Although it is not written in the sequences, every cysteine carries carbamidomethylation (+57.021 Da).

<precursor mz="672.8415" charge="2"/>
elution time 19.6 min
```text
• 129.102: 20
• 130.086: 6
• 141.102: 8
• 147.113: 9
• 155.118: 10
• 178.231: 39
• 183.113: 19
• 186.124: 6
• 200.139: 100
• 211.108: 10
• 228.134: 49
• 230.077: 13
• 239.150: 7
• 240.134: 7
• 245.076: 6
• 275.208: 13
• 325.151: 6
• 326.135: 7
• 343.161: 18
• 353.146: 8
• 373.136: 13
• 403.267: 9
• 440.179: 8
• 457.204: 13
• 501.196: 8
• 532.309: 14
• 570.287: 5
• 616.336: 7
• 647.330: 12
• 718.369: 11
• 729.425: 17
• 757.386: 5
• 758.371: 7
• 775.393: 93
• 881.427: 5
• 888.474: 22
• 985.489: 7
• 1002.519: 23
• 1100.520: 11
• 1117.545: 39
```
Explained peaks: y1 +K (147.113); y2 +K (275.208); y3 +Q (403.267); y4 +E (532.309); y5 +D (647.330); y6 +A (718.369); y7 +G (775.393); y8 +I (888.474); y9 +N (1002.519); y10 +D (1117.545); b2 +NL (228.134); b3 +D (343.161); b4 +N (457.204); b5 +I (570.287); y1-18 (129.102); y1-17 (130.086); y7-18 (757.386); y7-17 (758.371); y9-17 (985.489); y10-17 (1100.520); b2-17 (211.108); b3-18 (325.151); b3-17 (326.135); b4-17 (440.179); a2 (200.139); int DN (230.077); int DE (245.076); int DEQ (373.136)
Best match: NLDNIGADEQKK - firm
Chemical formula: C55H93N17O22
Explained intensity: 80%
Cleavages seen: 10 of 11
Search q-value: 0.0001
Residues the ladder does not order: N1-L2

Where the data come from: The sample originates from Arabidopsis thaliana. Protease: trypsin. Method used for fragmentation: HCD.